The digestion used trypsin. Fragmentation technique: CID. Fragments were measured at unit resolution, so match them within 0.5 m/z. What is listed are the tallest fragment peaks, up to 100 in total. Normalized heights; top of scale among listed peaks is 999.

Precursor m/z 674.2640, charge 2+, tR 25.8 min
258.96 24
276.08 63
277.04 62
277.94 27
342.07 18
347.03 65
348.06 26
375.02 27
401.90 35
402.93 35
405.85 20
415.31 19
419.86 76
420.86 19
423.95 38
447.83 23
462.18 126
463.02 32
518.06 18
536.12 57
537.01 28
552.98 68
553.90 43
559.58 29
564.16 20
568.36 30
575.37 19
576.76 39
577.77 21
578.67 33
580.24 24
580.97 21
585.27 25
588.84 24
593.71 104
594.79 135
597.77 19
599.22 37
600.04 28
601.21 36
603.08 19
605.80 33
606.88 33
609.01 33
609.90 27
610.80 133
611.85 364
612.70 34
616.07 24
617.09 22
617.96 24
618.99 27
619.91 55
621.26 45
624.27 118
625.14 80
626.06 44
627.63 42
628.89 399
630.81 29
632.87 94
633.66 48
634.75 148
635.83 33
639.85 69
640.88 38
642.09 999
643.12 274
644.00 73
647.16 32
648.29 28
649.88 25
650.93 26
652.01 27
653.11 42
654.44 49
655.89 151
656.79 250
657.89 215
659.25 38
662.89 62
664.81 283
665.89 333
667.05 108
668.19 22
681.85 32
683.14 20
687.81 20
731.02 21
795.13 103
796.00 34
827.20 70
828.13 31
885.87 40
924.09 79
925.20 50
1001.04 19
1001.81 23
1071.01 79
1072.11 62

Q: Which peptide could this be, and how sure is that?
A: M(ox)EM(ox)EEGFDATR - 0.99

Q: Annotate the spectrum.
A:
ion	m/z
y3	347.03
y4	462.18
y5	609.01
y6	665.89
y7	795.13
y8	924.09
b3	423.95
b4	552.98
b5	681.85
b8	1001.04
b3-18	405.85
p-18(2+)	664.81
y4 isotope	463.02
y6 isotope	667.05
y7 isotope	796.00
y8 isotope	925.20

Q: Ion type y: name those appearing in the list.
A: y3, y4, y5, y6, y7 and y8.